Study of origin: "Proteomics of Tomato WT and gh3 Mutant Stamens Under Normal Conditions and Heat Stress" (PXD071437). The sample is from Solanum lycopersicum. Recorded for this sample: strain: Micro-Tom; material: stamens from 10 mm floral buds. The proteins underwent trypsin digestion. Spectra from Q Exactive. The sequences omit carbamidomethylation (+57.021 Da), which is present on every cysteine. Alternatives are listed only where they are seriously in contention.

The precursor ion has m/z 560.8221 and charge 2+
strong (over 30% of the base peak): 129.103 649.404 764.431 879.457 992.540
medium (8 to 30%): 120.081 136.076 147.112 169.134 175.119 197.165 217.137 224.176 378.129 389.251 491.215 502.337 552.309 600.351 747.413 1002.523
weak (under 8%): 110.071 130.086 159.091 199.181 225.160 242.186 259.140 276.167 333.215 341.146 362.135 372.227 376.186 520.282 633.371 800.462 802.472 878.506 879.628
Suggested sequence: KLDDFLLTR - secure, 99%
Explained intensity: 61% | Species: Solanum lycopersicum | Observed mass: 1119.630 Da | Residues whose order the peaks leave open: none
Matched peaks:
| m/z | ion |
|---|---|
| 120.081 | imm F |
| 175.119 | y1 |
| 224.176 | b2-H2O |
| 225.160 | b2-NH3 |
| 242.186 | b2 |
| 259.140 | y2-NH3 |
| 276.167 | y2 |
| 372.227 | y3-NH3 |
| 376.186 | int(DFL) |
| 378.129 | int(DDF) |
| 389.251 | y3 |
| 491.215 | int(LDDF) |
| 502.337 | y4 |
| 552.309 | precursor-NH3++ |
| 649.404 | y5 |
| 764.431 | y6 |
| 879.457 | y7 |
| 992.540 | y8 |